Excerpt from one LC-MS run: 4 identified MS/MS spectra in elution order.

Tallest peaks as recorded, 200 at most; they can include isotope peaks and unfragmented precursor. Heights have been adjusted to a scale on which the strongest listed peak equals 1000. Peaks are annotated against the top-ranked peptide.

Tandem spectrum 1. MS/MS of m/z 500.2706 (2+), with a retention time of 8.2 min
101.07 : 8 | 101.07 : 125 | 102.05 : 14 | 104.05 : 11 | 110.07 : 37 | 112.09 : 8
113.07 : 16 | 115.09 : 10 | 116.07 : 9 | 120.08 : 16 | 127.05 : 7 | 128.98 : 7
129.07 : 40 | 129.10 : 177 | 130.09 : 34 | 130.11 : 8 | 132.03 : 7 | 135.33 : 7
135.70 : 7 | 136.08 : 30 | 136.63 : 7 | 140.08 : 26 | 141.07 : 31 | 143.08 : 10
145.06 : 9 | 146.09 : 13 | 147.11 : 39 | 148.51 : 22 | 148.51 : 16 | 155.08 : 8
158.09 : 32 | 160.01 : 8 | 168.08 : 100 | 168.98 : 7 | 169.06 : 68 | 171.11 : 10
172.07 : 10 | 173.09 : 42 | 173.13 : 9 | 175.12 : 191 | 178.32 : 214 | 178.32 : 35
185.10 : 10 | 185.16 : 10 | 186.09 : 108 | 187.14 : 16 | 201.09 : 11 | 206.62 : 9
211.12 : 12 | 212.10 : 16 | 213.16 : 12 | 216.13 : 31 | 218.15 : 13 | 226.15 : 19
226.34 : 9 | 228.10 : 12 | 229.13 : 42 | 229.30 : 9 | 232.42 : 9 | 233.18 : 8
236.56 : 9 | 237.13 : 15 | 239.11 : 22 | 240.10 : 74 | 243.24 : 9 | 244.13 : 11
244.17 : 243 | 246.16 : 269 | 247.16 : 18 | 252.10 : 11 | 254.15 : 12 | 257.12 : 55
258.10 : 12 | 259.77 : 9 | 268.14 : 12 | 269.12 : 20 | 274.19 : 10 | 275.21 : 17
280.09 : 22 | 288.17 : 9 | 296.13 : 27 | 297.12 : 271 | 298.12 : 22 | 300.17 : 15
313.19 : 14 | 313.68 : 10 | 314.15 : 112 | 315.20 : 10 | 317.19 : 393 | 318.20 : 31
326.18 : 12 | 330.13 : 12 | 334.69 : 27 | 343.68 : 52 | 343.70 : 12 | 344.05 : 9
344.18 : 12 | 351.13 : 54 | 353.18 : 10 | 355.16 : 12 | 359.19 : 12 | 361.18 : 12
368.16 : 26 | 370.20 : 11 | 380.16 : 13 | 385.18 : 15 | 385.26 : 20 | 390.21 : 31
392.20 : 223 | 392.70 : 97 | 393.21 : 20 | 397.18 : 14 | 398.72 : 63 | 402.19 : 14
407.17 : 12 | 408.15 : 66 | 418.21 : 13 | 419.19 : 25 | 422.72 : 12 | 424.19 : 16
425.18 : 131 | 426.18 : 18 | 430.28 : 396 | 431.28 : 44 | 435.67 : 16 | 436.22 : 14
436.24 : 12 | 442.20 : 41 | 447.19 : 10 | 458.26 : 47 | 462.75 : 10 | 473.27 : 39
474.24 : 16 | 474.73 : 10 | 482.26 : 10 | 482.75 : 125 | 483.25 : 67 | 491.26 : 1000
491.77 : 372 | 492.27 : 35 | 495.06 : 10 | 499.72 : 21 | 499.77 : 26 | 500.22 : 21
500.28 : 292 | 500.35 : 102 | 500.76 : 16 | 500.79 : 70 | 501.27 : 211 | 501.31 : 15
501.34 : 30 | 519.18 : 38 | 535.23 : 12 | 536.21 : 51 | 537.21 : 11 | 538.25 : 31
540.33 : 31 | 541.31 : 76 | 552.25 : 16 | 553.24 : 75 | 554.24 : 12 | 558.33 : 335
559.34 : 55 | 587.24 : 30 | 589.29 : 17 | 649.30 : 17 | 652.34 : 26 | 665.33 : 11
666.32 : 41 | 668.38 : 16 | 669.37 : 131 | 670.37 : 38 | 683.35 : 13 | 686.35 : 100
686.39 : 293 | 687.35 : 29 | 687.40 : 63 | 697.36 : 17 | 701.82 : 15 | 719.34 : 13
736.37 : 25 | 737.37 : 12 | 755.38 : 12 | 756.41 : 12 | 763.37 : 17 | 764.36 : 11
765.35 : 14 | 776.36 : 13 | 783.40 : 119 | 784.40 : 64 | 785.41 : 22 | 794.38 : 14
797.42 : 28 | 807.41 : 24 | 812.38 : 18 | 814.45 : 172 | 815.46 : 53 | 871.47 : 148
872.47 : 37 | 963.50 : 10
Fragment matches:
175.12 → y1 +R
246.16 → y2 +A
317.19 → y3 +A
430.28 → y4 +L
558.33 → y5 +Q
686.39 → y6 +Q
343.70 → y6^2
814.45 → y7 +Q
871.47 → y8 +G
436.24 → y8^2
186.09 → b2 +QG
314.15 → b3 +Q
442.20 → b4 +Q
683.35 → b6 +QL
229.13 → y2-NH3
300.17 → y3-NH3
541.31 → y5-NH3
669.37 → y6-NH3
797.42 → y7-NH3
168.08 → b2-H2O
169.06 → b2-NH3
296.13 → b3-H2O
297.12 → b3-NH3
424.19 → b4-H2O
425.18 → b4-NH3
552.25 → b5-H2O
553.24 → b5-NH3
665.33 → b6-H2O
666.32 → b6-NH3
736.37 → b7-H2O
807.41 → b8-H2O
101.07 → a1
158.09 → a2
491.26 → precursor-H2O^2
115.09 → int. AA-CO
143.08 → int. AA
257.12 → int. QQ
313.19 → int. QLA
385.18 → int. QQQ
112.09 → imm(R-NH3)
247.16 → y2+i
298.12 → b3-NH3+i
318.20 → y3+i
426.18 → b4-NH3+i
431.28 → y4+i
491.77 → precursor-H2O^2+i
492.27 → precursor-H2O^2+2i
554.24 → b5-NH3+i
559.34 → y5+i
670.37 → y6-NH3+i
687.40 → y6+i
737.37 → b7-H2O+i
815.46 → y7+i
872.47 → y8+i
Likeliest peptide: QGQQQLAAR
Match probability: 0.99
Neutral mass: 998.527 Da

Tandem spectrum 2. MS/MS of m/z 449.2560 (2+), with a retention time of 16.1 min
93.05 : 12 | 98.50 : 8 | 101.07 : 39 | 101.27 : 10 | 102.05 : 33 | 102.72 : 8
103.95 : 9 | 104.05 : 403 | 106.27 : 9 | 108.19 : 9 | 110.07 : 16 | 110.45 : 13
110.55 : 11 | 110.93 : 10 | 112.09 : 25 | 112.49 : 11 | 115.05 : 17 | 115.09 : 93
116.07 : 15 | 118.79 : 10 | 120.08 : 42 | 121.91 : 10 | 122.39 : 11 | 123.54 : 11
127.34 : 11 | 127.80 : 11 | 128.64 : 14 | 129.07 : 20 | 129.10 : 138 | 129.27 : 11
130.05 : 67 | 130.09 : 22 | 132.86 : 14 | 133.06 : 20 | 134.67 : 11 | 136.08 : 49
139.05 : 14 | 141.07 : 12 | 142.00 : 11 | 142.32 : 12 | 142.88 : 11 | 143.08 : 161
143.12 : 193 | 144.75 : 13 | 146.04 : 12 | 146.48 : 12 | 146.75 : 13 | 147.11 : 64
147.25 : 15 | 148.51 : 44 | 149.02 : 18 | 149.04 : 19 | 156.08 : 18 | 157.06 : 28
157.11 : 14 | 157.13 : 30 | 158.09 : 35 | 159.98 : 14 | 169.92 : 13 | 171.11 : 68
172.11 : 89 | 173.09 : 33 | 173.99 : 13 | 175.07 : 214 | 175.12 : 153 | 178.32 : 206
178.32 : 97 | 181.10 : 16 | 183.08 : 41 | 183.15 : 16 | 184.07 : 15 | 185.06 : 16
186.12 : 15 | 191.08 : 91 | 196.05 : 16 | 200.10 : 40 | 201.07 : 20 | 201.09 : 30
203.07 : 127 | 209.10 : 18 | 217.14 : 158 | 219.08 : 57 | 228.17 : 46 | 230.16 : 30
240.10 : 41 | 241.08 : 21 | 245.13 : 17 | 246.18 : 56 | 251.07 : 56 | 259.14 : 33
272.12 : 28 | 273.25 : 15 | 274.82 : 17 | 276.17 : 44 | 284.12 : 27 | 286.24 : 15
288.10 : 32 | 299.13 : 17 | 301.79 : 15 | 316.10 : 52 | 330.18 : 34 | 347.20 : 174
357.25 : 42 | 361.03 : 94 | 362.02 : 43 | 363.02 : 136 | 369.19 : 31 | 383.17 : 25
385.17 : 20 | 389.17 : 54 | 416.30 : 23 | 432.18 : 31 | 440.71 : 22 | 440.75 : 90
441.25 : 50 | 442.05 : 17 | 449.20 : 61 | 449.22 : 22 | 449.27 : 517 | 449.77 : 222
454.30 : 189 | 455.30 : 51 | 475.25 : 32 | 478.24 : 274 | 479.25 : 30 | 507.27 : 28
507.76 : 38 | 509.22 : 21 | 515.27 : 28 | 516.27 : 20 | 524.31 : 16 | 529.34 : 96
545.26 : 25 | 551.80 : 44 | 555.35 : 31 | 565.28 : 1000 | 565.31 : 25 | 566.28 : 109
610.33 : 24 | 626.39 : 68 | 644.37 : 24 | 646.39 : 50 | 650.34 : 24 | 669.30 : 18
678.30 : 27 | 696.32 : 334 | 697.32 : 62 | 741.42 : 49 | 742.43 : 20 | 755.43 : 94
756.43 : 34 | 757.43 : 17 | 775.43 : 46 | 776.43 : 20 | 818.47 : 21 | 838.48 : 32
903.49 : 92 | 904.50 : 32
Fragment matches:
147.11 → y1 +K
357.25 → y3 +PI
454.30 → y4 +P
555.35 → y5 +T
626.39 → y6 +A
755.43 → y7 +E
143.08 → b2 +AA
272.12 → b3 +E
129.10 → y1-H2O
130.09 → y1-NH3
115.09 → a2
102.05 → imm(E)
455.30 → y4+i
756.43 → y7+i
757.43 → y7+2i
Likeliest peptide: AAEATPPIK
Match probability: 0.90
Neutral mass: 896.497 Da
Looks chimeric with: DSMSMATR, 2+, precursor 449.69. Ions: y1 175.12, b2 203.07, y2 276.17, y3 347.20, y4 478.24, y5 565.28, y6 696.32

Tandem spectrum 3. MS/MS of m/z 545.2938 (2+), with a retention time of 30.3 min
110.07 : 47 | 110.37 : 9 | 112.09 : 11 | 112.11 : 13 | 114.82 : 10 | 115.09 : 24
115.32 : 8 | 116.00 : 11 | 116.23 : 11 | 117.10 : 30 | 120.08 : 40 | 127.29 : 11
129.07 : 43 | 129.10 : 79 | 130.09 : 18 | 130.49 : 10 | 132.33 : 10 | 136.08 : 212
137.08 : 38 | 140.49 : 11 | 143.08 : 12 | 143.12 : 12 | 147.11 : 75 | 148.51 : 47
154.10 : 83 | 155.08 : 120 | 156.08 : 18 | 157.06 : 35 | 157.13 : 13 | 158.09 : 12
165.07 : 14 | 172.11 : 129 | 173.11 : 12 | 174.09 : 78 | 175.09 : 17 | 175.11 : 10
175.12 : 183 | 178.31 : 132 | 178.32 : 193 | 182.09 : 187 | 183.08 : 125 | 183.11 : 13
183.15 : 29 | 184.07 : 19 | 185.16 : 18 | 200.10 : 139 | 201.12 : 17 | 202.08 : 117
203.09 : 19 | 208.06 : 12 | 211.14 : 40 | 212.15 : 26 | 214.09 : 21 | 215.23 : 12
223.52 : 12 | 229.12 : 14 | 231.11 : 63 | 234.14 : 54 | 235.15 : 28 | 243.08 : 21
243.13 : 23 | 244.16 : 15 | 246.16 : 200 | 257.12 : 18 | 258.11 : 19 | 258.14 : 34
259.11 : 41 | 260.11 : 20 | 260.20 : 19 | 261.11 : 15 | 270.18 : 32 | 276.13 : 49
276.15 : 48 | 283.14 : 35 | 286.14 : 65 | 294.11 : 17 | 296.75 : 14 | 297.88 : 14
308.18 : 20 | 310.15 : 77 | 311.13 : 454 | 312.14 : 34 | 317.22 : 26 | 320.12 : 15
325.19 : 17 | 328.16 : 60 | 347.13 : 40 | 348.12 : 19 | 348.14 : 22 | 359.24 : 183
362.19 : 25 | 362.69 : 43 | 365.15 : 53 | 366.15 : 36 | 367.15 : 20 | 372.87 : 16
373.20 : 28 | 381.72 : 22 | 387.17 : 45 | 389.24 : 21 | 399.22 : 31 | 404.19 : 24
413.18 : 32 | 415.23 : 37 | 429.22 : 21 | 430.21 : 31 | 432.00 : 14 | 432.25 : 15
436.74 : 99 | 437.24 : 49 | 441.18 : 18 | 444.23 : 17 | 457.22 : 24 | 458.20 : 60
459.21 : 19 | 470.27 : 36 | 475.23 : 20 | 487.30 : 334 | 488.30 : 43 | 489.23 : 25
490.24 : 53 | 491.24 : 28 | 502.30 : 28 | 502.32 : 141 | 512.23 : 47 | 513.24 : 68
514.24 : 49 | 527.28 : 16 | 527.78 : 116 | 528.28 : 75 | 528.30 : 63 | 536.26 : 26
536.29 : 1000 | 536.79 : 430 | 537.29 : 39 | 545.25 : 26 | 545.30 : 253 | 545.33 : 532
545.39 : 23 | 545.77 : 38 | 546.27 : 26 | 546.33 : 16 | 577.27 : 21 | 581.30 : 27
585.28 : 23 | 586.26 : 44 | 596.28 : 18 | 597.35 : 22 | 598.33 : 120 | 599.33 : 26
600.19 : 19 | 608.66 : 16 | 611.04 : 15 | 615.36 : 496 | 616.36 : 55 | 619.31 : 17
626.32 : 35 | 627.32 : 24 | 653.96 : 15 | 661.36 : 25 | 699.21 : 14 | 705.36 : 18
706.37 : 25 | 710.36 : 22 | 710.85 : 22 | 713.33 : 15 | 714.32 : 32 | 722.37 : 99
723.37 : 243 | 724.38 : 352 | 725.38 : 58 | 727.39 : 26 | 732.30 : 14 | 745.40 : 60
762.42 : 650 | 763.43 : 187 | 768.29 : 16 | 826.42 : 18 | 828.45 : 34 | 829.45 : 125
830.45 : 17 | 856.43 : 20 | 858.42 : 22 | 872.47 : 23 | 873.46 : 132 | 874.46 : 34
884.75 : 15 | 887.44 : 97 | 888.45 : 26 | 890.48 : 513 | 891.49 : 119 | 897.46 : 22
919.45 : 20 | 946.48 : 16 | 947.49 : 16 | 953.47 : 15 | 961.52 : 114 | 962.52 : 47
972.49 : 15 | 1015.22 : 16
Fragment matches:
175.12 → y1 +R
246.16 → y2 +A
359.24 → y3 +L
487.30 → y4 +Q
615.36 → y5 +Q
308.18 → y5^2
762.42 → y6 +F
381.72 → y6^2
890.48 → y7 +Q
961.52 → y8 +A
200.10 → b2 +QA
328.16 → b3 +Q
475.23 → b4 +F
158.09 → y1-NH3
470.27 → y4-NH3
598.33 → y5-NH3
745.40 → y6-NH3
373.20 → y6-NH3^2
873.46 → y7-NH3
182.09 → b2-H2O
183.08 → b2-NH3
310.15 → b3-H2O
311.13 → b3-NH3
457.22 → b4-H2O
458.20 → b4-NH3
585.28 → b5-H2O
586.26 → b5-NH3
713.33 → b6-H2O
714.32 → b6-NH3
826.42 → b7-H2O
897.46 → b8-H2O
172.11 → a2
536.29 → precursor-H2O^2
257.12 → int. QQ
276.13 → int. QF
404.19 → int. QFQ
112.09 → imm(R-NH3)
120.08 → imm(F)
173.11 → a2+i
312.14 → b3-NH3+i
459.21 → b4-NH3+i
488.30 → y4+i
536.79 → precursor-H2O^2+i
537.29 → precursor-H2O^2+2i
599.33 → y5-NH3+i
616.36 → y5+i
763.43 → y6+i
874.46 → y7-NH3+i
891.49 → y7+i
962.52 → y8+i
Likeliest peptide: QAQFQQLAR
Match probability: 0.99
Neutral mass: 1088.573 Da

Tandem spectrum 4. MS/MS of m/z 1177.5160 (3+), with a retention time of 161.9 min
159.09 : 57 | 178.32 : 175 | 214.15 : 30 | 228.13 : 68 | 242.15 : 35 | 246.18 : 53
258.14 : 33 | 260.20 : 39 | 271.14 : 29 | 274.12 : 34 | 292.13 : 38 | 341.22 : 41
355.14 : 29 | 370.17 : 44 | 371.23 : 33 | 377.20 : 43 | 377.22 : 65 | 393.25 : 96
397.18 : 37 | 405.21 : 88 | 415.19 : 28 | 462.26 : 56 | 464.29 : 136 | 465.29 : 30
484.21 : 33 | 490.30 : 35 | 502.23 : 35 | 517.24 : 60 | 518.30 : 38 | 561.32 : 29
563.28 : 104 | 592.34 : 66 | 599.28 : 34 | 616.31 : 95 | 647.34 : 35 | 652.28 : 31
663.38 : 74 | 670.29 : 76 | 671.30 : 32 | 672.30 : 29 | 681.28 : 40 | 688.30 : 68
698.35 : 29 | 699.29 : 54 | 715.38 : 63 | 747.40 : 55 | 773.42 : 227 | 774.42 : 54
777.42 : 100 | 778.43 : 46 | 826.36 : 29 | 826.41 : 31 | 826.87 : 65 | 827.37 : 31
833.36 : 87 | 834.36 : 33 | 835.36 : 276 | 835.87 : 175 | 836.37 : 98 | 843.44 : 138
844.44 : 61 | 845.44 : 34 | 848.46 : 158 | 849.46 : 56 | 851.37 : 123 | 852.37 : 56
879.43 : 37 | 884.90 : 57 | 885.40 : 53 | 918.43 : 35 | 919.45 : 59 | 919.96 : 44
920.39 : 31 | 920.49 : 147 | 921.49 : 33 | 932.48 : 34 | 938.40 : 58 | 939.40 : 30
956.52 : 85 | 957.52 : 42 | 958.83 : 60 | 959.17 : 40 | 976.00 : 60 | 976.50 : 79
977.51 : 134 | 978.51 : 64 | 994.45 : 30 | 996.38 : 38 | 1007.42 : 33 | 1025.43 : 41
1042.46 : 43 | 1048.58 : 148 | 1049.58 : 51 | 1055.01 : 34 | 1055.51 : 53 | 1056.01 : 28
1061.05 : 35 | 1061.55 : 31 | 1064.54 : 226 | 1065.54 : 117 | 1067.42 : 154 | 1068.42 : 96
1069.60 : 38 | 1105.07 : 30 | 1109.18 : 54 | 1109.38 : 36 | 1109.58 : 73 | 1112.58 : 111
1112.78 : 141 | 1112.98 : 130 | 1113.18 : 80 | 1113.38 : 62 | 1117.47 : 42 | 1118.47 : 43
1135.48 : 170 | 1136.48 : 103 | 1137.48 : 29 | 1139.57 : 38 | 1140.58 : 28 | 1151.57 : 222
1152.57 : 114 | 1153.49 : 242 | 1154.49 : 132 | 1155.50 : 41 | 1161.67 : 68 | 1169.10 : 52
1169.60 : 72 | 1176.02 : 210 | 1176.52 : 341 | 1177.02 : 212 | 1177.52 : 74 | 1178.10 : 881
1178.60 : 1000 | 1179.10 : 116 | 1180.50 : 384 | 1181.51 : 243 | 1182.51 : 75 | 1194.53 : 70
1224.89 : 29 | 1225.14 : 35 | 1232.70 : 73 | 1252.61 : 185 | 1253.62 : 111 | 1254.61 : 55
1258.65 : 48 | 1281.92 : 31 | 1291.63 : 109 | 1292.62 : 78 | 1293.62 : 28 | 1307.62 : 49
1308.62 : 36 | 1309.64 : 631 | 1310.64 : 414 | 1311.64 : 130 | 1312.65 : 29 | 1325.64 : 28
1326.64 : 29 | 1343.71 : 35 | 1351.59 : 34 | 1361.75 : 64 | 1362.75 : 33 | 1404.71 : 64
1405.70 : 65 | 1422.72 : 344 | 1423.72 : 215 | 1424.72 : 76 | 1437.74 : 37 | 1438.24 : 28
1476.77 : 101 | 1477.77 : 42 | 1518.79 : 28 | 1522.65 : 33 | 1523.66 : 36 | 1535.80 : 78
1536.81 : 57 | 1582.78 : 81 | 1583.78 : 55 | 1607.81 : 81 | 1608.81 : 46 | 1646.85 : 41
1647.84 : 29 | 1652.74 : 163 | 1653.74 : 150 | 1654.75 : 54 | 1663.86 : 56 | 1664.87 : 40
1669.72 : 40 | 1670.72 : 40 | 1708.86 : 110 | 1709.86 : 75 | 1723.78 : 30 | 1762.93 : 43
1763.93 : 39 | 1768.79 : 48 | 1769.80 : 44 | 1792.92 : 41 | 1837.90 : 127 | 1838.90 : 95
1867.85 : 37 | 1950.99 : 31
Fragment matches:
260.20 → y2 +IK
462.26 → y4 +SD
561.32 → y5 +V
747.40 → y6 +W
976.50 → y8 +TQ
1139.57 → y9 +Y
1325.64 → y11 +AD
1652.74 → y14 +PDD
826.87 → y14^2
1723.78 → y15 +A
996.38 → b8
1067.42 → b9 +A
1180.50 → b10 +L
1307.62 → y11-H2O
159.09 → imm(W)
827.37 → y14^2+i
1068.42 → b9+i
1140.58 → y9+i
1181.51 → b10+i
1182.51 → b10+2i
1308.62 → y11-H2O+i
1326.64 → y11+i
1653.74 → y14+i
1654.75 → y14+2i
Likeliest peptide: YFDNHDGFALPPC[Carbamidomethyl]WSAPDDADYTQWVSDIK
Match probability: 0.90
Neutral mass: 3529.526 Da
Looks chimeric with: AGAAGSSWYSSQPTGNFVVQILGTSSEANAQAFVK, 3+, precursor 1177.58. Ions: y2 246.18, b4 271.14, y3 393.25, b6 415.19, y4 464.29, b7 502.23, y5 592.34, y6 663.38, b8 688.30, y7 777.42, y8 848.46, b9 851.37, b10 938.40, y9 977.51, b11 1025.43, y10 1064.54, y11 1151.57, b12 1153.49, y12 1252.61, y13 1309.64, b14 1351.59, y14 1422.72, b16 1522.65, y15 1535.80, y16 1663.86, b17 1669.72, y17 1762.93, b18 1768.79, b19 1867.85

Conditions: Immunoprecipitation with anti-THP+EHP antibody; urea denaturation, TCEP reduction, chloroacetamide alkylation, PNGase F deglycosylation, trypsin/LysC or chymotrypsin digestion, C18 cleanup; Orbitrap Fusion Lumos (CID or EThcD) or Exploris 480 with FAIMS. Sample conditions: organism: Homo sapiens; method: Orbitrap Fusion Lumos, trypsin digest, EThcD. Peptides were produced with trypsin as the protease. The experiment used HCD for fragmentation.